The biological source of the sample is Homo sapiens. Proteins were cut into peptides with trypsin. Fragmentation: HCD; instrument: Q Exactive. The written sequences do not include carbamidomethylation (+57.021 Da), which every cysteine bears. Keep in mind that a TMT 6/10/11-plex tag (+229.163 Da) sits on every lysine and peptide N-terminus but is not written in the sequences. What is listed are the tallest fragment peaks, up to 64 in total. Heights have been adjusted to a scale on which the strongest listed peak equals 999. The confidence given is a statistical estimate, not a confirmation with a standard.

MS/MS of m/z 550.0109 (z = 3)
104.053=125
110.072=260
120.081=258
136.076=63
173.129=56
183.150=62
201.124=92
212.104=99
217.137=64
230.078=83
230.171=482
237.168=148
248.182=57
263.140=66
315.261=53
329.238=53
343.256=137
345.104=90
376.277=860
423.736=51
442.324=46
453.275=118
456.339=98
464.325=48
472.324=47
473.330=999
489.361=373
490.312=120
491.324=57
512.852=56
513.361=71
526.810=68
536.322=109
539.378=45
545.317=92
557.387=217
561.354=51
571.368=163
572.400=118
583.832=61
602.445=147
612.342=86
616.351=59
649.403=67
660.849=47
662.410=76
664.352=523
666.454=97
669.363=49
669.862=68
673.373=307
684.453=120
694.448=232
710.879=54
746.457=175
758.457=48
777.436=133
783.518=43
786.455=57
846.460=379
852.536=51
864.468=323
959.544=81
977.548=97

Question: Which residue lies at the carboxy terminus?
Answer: K = lysine.

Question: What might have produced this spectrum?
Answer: ATFDISLVVPK
Probability correct: 99%

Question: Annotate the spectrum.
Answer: {"imm. F": 120.081, "int. IS-CO": 173.129, "int. IS": 201.124, "intact tag": 230.171, "y2²⁺": 237.168, "y1": 376.277, "y2": 473.330, "y3": 572.400, "b4": 664.352, "b5": 777.436, "b6-H2O": 846.460, "b6": 864.468, "b7-H2O": 959.544, "b7": 977.548}